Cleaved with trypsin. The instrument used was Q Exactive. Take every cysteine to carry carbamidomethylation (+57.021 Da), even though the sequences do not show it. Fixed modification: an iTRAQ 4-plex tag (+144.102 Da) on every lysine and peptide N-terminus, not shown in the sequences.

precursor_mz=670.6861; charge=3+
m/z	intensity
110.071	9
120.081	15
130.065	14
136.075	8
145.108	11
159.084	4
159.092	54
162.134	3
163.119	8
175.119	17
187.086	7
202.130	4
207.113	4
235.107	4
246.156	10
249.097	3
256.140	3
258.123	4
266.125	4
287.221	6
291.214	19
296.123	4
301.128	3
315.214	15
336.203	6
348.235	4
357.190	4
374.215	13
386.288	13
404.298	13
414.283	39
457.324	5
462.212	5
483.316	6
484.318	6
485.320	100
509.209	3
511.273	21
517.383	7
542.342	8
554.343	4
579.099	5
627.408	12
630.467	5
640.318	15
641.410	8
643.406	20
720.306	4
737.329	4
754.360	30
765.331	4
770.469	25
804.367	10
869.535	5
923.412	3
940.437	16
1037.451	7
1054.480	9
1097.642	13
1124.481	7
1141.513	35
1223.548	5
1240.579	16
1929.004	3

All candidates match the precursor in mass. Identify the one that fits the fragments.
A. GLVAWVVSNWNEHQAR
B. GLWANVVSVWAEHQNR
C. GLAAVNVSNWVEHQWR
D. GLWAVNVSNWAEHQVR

Pick A, GLVAWVVSNWNEHQAR. Match counts for b and y ions: 17 for A, 5 for B, 3 for C and 3 for D.

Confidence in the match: 99%
Fragment annotation: y1 at 175.119 | y2 at 246.156 | y3 at 374.215 | y4 at 511.273 | y4(2+) at 256.140 | y5 at 640.318 | y6 at 754.360 | y7 at 940.437 | y8 at 1054.480 | y9 at 1141.513 | y10 at 1240.579 | b1 at 202.130 | b2 at 315.214 | b3 at 414.283 | b4 at 485.320 | b6 at 770.469 | b7 at 869.535 | y3-17 at 357.190 | y6-17 at 737.329 | y7-17 at 923.412 | y7-17(2+) at 462.212 | y8-17 at 1037.451 | y9-17 at 1124.481 | y10-17 at 1223.548 | a2 at 287.221 | a3 at 386.288 | a4 at 457.324 | AW internal at 258.123 | HQ internal at 266.125 | NW internal at 301.128 | NEHQ internal at 509.209 | H immonium at 110.071 | W immonium at 159.092 | tag ion at 145.108